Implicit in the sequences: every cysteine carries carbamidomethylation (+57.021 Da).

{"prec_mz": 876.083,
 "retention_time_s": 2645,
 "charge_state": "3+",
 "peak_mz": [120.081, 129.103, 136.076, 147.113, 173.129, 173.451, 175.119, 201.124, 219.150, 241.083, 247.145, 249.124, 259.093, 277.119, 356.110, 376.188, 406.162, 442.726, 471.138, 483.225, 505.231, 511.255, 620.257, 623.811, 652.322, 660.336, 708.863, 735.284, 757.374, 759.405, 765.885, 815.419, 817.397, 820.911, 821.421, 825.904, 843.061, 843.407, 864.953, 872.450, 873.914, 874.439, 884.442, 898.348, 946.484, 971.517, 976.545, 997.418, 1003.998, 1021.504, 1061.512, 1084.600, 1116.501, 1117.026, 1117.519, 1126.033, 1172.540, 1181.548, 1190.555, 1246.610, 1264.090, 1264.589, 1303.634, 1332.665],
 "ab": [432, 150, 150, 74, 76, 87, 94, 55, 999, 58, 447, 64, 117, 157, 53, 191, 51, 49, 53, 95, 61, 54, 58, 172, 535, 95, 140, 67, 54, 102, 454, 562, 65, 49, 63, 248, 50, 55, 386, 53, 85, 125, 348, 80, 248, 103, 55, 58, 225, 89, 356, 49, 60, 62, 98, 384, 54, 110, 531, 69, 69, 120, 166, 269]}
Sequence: VFEEDDYVVNIGPQHPSTHGVMR
Probability correct: 0.99
Other contenders: none close
PTMs: none | Elemental formula: C115H172N32O37S | Monoisotopic mass: 2625.2282 Da | Intensity explained: 79% | Bonds covered: 15 of 22 | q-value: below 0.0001 | Stretches of unproven order: P13-Q14, P16-M22
Peak assignments: 219.150: a2; 815.419: y15++; 652.322: y12++; 1190.555: y21++; 765.885: y14++; 247.145: b2; 120.081: immonium F; 864.953: y16++; 1126.033: y20++; 1061.512: y19++; 884.442: y8; 946.484: y17++; 1003.998: y18++; 376.188: b3; 623.811: y11++; 1303.634: y12; 277.119: internal-FE; 136.076: immonium Y; 708.863: y13++; 1264.589: y22++ isotope; 259.093: internal-EE; 1181.548: y21-H2O++; 1117.519: y20-NH3++; 175.119: y1; 1021.504: y9; 898.348: b7; 1246.610: y11; 1264.090: y22++; 735.284: b6; 249.124: internal-FE-CO; 1117.026: y20-H2O++; 505.231: b4; 241.083: internal-EE-H2O; 997.418: b8; 620.257: b5; 757.374: y14-NH3++; 511.255: y9++; 406.162: internal-FEE; 843.061: y22+++; 442.726: y8++

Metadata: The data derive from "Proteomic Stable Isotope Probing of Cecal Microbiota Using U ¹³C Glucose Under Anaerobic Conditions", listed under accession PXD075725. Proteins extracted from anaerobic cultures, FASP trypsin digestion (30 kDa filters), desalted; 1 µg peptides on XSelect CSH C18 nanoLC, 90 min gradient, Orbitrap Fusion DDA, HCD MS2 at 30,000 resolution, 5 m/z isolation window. Experimental condition: organism: mouse cecal microbiota; treatment: 100% U-13C glucose labelling; medium: deoxygenated M9 medium with 0.3 g/L sodium thioglycolate; setting: anaerobic incubation. The protein sample was treated with trypsin for digestion. The spectra come from Orbitrap Fusion Lumos, and fragmentation was by HCD.